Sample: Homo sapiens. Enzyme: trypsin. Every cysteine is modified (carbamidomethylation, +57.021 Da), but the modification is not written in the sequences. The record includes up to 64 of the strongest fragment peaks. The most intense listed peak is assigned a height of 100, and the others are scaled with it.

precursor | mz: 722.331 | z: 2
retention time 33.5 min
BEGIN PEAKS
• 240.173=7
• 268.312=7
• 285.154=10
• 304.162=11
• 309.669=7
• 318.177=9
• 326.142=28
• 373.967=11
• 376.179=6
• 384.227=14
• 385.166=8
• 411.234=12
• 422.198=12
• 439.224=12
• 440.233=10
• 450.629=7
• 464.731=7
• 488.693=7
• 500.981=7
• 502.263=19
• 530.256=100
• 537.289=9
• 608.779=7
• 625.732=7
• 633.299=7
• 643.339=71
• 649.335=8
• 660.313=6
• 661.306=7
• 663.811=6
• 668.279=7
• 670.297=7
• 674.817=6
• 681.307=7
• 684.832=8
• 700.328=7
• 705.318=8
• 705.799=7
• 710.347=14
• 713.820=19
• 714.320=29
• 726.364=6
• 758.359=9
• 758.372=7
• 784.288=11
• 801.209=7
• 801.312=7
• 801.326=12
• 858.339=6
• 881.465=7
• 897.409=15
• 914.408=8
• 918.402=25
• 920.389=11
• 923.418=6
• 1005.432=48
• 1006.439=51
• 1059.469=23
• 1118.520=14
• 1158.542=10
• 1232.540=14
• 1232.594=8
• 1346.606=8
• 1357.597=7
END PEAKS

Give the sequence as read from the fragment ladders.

A neutral mass of 1442.647 Da follows from the precursor at m/z 722.331 with charge 2+.

From a start of water plus a proton (19.018), the y ions read from the C-terminal end:
y2 304.162: +285.144 = a gap that could be E + R, or V + W
y4 530.256: +226.094 = a gap that could be E + P
y5 643.339: +113.083 = L/I
y6 758.372: +115.033 = D
y7 918.402: +160.030 = C(+57.02)
y8 1005.432: +87.030 = S
y9 1118.520: +113.088 = L/I
y11 1346.606: +228.086 = a gap that could be M + P, or N + N
Step from the last y ion to MH+: 97.05 = P

The b series is read from the N-terminus and starts from a proton (1.007):
b(n) 326.142: +325.135 = an unresolved gap
b(n) 439.224: +113.082 = L/I
b(n) 801.326: +362.102 = an unresolved gap
b(n) 914.408: +113.082 = L/I

From these steps alone: P[gap 228.086]LSCDL[gap 226.094][gap 285.144]. Any L could be I.

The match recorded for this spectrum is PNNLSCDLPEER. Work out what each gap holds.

228.086: NN, 228.086 by calculation
226.094: PE, 226.095 by calculation
285.144: ER, 285.144 by calculation
Peptide mass: 1442.646 Da (calculated).

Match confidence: 99%
What each peak is:
mz,ion
304.162,y(2)
326.142,b(3)
411.234,a(4)
422.198,b(4)-NH3
439.224,b(4)
530.256,y(4)
643.339,y(5)
668.279,b(6)-H2O
713.820,precursor-NH3 2+
714.320,precursor-NH3 2+ M+1
758.372,y(6)
784.288,b(7)-NH3
801.326,b(7)
914.408,b(8)
918.402,y(7)
1005.432,y(8)
1006.439,y(8) M+1
1118.520,y(9)
1232.540,y(10)
1346.606,y(11)